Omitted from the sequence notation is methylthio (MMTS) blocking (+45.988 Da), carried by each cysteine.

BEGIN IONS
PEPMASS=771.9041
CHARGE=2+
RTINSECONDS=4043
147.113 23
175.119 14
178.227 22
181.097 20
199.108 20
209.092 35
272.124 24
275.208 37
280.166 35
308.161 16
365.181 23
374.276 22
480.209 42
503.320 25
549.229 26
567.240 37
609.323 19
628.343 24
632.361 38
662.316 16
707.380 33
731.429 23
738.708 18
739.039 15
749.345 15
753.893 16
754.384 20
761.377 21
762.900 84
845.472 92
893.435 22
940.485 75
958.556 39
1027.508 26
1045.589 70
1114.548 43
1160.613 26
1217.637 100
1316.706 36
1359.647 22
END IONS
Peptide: EPVGDSINVEEVKK 99%
Theoretical neutral mass: 1541.7937 Da; Bond coverage: 13 of 13; Protein: Proliferation marker protein Ki-67 (Mki67, E9PVX6); Position in protein: 2695-2708
Assigned peaks:
147.113 → y1 +K
275.208 → y2 +K
374.276 → y3 +V
503.320 → y4 +E
632.361 → y5 +E
731.429 → y6 +V
845.472 → y7 +N
958.556 → y8 +I
1045.589 → y9 +S
1160.613 → y10 +D
1217.637 → y11 +G
609.323 → y11^2
1316.706 → y12 +V
707.380 → y13^2 +P
209.092 → b2-H2O
308.161 → b3-H2O
365.181 → b4-H2O
480.209 → b5-H2O
567.240 → b6-H2O
893.435 → b9-H2O
199.108 → a2
762.900 → parent-H2O^2
272.124 → internal-VGD
Probably co-isolated: AISSASSPQSPGDALR (2+, m/z 772.39): y1 175.119, y6 628.343, y9 940.485, y11 1114.548, y14 1359.647

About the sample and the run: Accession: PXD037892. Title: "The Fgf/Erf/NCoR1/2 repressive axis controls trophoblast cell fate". Sample from Mus musculus. Enzyme: trypsin. Acquired with HCD fragmentation.